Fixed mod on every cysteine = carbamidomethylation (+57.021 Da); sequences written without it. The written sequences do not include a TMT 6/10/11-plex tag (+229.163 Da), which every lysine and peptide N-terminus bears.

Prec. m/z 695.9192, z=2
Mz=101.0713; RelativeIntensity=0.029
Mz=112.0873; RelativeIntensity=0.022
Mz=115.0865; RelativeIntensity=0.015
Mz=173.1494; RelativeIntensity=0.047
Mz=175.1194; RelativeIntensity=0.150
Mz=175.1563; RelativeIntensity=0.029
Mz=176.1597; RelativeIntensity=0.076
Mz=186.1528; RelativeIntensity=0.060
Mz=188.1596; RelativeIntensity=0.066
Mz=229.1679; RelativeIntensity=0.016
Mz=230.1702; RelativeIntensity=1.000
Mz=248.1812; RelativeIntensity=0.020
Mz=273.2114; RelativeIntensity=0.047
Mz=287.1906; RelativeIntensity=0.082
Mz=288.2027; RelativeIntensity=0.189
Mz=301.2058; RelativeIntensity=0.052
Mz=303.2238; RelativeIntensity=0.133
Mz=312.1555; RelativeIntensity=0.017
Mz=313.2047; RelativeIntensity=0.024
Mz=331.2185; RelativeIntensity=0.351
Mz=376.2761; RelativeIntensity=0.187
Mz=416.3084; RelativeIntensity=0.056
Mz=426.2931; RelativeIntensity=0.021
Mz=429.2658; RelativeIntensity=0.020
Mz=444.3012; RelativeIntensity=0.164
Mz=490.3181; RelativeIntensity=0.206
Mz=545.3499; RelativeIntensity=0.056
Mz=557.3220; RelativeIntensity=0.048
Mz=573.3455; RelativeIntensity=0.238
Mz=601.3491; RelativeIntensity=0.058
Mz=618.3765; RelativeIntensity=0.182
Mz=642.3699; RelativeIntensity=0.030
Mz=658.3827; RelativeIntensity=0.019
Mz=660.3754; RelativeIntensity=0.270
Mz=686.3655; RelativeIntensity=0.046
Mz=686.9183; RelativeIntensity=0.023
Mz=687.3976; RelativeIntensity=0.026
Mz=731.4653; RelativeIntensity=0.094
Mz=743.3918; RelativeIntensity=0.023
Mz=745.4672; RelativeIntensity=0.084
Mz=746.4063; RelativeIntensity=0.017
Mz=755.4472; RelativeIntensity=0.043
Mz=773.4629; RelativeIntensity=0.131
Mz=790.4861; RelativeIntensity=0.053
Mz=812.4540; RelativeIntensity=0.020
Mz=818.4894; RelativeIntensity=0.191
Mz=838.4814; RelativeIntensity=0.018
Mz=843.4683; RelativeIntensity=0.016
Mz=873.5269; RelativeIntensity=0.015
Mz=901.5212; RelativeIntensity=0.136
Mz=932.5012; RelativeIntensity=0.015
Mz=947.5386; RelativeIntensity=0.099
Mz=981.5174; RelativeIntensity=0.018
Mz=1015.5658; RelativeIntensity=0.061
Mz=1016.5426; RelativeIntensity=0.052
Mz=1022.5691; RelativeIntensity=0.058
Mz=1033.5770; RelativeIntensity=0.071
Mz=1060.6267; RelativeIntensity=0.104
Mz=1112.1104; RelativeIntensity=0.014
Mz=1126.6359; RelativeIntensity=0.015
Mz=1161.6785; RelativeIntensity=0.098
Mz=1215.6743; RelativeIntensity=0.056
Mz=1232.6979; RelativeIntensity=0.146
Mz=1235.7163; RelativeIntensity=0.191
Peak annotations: 230.1702 = whole tag | 331.2185 = b1 | 660.3754 = b4 | 573.3455 = b3 | 490.3181 = y2 | 818.4894 = y5 | 376.2761 = y1 | 618.3765 = y3 | 444.3012 = b2 | 901.5212 = b6 | 303.2238 = a1 | 773.4629 = b5 | 1060.6267 = y7 | 947.5386 = y6 | 731.4653 = y4 | 745.4672 = a5 | 1015.5658 = b7 | 601.3491 = y3-NH3 | 545.3499 = a3 | 416.3084 = a2 | 755.4472 = b5-H2O | 642.3699 = b4-H2O | 101.0713 = immonium Q | 687.3976 = precursor-NH3++ | 686.9183 = precursor-H2O++ | 426.2931 = b2-H2O | 873.5269 = a6
Likeliest peptide: TIESLQNK (99%)
Formula: C55[13C]8H109N13[15N]2O19
Precursor mass error: +0.4 ppm
Matched intensity: 67%
Backbone bonds with an ion: 7 of 7
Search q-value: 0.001
From protein: Serine/threonine-protein kinase SIK2 (SIK2, Q9H0K1)
Protein positions: 314-321
Precursor neutral mass: 1389.824 Da
Order taken from the database: none

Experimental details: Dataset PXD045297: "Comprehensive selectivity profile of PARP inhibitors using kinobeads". Species: Homo sapiens. Sample details: material: lysate mix of HEK293, K-562, HepG2 cells and placenta; method: kinobeads pull-down, TMT labelled. Digestion protease: trypsin.